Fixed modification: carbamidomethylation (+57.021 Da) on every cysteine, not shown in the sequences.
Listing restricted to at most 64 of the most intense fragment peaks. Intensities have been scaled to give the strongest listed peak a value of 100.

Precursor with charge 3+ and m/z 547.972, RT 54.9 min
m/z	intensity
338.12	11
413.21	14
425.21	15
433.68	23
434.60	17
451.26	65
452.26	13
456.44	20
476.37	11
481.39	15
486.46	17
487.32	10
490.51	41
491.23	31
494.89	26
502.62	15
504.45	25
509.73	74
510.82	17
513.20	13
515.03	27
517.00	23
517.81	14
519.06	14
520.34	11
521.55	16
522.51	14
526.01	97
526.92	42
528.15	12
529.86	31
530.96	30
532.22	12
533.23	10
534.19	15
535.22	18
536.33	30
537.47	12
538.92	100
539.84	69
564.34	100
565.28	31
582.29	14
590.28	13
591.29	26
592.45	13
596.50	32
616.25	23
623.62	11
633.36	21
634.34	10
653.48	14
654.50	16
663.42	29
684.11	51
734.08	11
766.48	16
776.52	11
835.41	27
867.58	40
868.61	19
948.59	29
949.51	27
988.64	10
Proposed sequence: DCHIKPDLVLIYR [0.50] or DCHIKPDLVLLYR [0.50]
Explained peaks for the leading candidate:
338.12	11	y2
413.21	14	b3
425.21	15	?
433.68	23	b7(2+)
434.60	17	?
451.26	65	y3
452.26	13	y3 isotope
456.44	20	?
476.37	11	?
481.39	15	?
486.46	17	?
487.32	10	?
490.51	41	b8(2+)
491.23	31	?
494.89	26	y8(2+)
502.62	15	?
504.45	25	?
509.73	74	y12(3+)
510.82	17	?
513.20	13	?
515.03	27	?
517.00	23	?
517.81	14	?
519.06	14	?
520.34	11	?
521.55	16	?
522.51	14	?
526.01	97	b4
526.92	42	b4 isotope
528.15	12	?
529.86	31	?
530.96	30	?
532.22	12	?
533.23	10	?
534.19	15	?
535.22	18	?
536.33	30	?
537.47	12	?
538.92	100	?
539.84	69	?
564.34	100	y4
565.28	31	y4 isotope
582.29	14	?
590.28	13	?
591.29	26	?
592.45	13	?
596.50	32	b10(2+)
616.25	23	?
623.62	11	?
633.36	21	?
634.34	10	?
653.48	14	?
654.50	16	?
663.42	29	y5
684.11	51	y11(2+)
734.08	11	?
766.48	16	?
776.52	11	y6
835.41	27	?
867.58	40	?
868.61	19	?
948.59	29	?
949.51	27	?
988.64	10	y8

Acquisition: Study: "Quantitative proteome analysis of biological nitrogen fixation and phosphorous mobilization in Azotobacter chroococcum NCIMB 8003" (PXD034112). Label-free quantitative proteomics of the free-living diazotroph Azotobacter chroococcum grown under nitrogen-fixing (diazotrophic) and/or phosphorus-mobilizing conditions. Cells were sampled at matched growth and consumption rates to compare proteome changes between conditions. The dataset was later reanalysed to test how statistical methods affect functional enrichment. Recorded for this sample: organism: Azotobacter chroococcum; strain: NCIMB 8003; material: cells. The protease here was trypsin. MS2 spectra: CID, acquired on Orbitrap Fusion. Fragment m/z values are accurate only to about 0.5.